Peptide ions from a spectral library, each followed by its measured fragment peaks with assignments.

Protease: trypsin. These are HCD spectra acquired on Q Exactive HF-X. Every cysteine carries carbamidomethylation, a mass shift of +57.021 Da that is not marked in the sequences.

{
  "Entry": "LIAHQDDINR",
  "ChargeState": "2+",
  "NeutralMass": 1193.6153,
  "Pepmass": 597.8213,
  "mz_array": [110.07,120.08,129.10,136.08,147.11,157.14,175.12,181.11,185.13,187.15,195.09,199.18,203.11,209.11,215.14,226.12,227.18,237.13,265.12,272.16,402.25,407.28,435.28,448.24,449.22,466.25,476.22,484.74,517.28,541.28,569.29,579.28,580.29,589.31,632.31,743.34,760.37,897.43,968.47,979.49],
  "intensity_array": [44,10,25,14,11,14,16,12,17,40,12,69,14,37,12,10,36,11,14,13,29,13,12,10,100,23,13,85,19,24,14,44,18,11,32,12,68,30,57,14],
  "assignment": ["imm H","","","","","internal IA-CO","y1","internal AH-CO","internal IA","","","a2","","internal AH","","","b2","","","","y3","a4","b4","","y7 2+","","y8-NH3 2+","y8 2+","y4","y9 2+","","","","precursor-NH3 2+","y5","y6-NH3","y6","y7","y8",""]
}
Reliability: firm, 99%

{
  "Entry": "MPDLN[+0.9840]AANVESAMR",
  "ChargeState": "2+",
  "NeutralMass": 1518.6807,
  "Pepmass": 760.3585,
  "mz_array": [104.05,185.09,201.09,201.11,203.11,213.09,217.14,229.10,231.10,294.19,314.18,326.18,344.13,429.22,440.76,441.20,457.22,464.23,572.25,593.28,636.38,692.35,694.84,778.44,783.45,806.39,847.42,877.43,880.51,897.97,948.47,962.49,964.54,1018.01,1027.01,1063.50,1093.59,1176.58,1291.61,1403.61],
  "intensity_array": [26,14,29,14,69,46,13,16,55,18,40,36,63,26,45,18,19,16,18,19,16,12,47,21,16,23,13,53,53,25,51,29,20,14,74,100,29,22,24,15],
  "assignment": ["imm M","internal PD-CO","","a2","","internal PD","","b2","","","","internal PDL","b3","a4","","internal PDLN[+0.9840]","b4","y4","b5","y5","","y6","y13 2+","","","y7","","y8","","","y9","","","","","y10","","y11","y12",""]
}
Reliability: firm, 99%

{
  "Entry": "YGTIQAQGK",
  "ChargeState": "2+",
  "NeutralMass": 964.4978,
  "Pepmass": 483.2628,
  "mz_array": [110.07,115.09,129.10,130.09,136.08,143.08,147.11,169.14,186.13,187.15,193.10,197.13,204.14,217.01,221.10,232.14,300.92,301.16,302.15,304.13,322.14,322.69,332.20,364.21,389.22,392.73,403.24,414.24,465.74,474.25,474.75,513.28,514.27,531.30,575.26,644.38,646.32,745.43,784.45,802.46],
  "intensity_array": [6,10,66,10,100,5,14,7,7,12,12,7,13,5,21,16,6,6,17,8,13,5,8,5,10,11,20,28,6,12,7,6,18,36,6,23,36,17,10,36],
  "assignment": ["","","y1-H2O","y1-NH3","imm Y","","y1","","y2-H2O","","a2","","y2","","b2","","","","","b3-H2O","b3","y6 2+","y3","y7-H2O 2+","","y8-H2O 2+","y4","internal TIQA","","precursor-H2O 2+","precursor-NH3 2+","","y5-NH3","y5","","y6","","y7","y8-H2O","y8"]
}
Reliability: firm, 99%

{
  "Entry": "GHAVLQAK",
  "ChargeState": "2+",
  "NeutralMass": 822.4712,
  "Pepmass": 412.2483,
  "mz_array": [101.07,110.07,117.10,120.08,122.07,129.10,130.09,147.11,157.14,167.10,175.12,178.06,195.09,200.11,204.14,211.11,218.15,228.14,242.15,249.13,266.13,277.12,282.15,299.18,313.19,319.17,346.21,365.20,383.74,394.73,404.22,432.25,459.30,478.28,547.28,548.29,558.37,629.41,668.36,676.32],
  "intensity_array": [5,7,6,78,6,29,9,15,5,20,10,16,46,7,21,7,11,87,5,24,12,6,5,100,8,24,5,7,9,15,14,10,8,5,15,11,8,25,7,10],
  "assignment": ["imm Q","imm H","","","","y1-H2O","y1-NH3","y1","","a2","","","b2","","","","y2","","","","b3","","","","internal LQA","","y3","b4","y7 2+","","","","y4","b5","","","y5","y6","",""]
}
Reliability: firm, 99%